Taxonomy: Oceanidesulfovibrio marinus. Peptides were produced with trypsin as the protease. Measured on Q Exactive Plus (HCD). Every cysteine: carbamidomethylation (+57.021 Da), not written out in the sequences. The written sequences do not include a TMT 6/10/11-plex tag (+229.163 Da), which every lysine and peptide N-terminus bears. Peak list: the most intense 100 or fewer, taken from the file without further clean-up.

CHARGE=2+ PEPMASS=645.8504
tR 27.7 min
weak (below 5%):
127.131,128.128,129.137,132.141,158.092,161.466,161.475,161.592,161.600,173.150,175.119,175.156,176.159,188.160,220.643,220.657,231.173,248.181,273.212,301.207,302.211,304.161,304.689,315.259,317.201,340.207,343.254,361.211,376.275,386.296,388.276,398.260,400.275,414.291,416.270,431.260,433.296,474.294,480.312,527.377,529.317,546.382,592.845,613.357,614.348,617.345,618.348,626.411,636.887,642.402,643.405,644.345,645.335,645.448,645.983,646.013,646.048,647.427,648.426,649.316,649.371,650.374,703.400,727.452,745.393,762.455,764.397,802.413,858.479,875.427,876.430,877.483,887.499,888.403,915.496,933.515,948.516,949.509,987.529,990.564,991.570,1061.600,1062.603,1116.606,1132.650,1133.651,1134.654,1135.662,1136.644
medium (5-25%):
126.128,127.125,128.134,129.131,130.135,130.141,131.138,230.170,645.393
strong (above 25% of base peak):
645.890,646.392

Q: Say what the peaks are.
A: 175.119 [y1]; 304.161 [y2]; 875.427 [y7]; 317.201 [b1]; 416.270 [b2]; 626.411 [b4]; 727.452 [b5]; 987.529 [b7]; 158.092 [y1-17]; 398.260 [b2-18]; 388.276 [a2]; 230.170 [cleaved tag]; 126.128 [tag reporter]; 127.125 [tag reporter]; 127.131 [tag reporter]; 128.128 [tag reporter]; 128.134 [tag reporter]; 129.131 [tag reporter]; 129.137 [tag reporter]; 130.135 [tag reporter]; 130.141 [tag reporter]; 131.138 [tag reporter]; 132.141 [tag reporter isotope]; 231.173 [cleaved tag isotope]; 876.430 [y7 isotope]

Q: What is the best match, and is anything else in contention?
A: {"SVPLTMEER": "confident"}
Another precursor seems to contribute: ESLADGIK (2+, m/z 645.89): 376.275 [y1]; 546.382 [y3]; 745.393 [b5]; 802.413 [b6]; 915.496 [b7]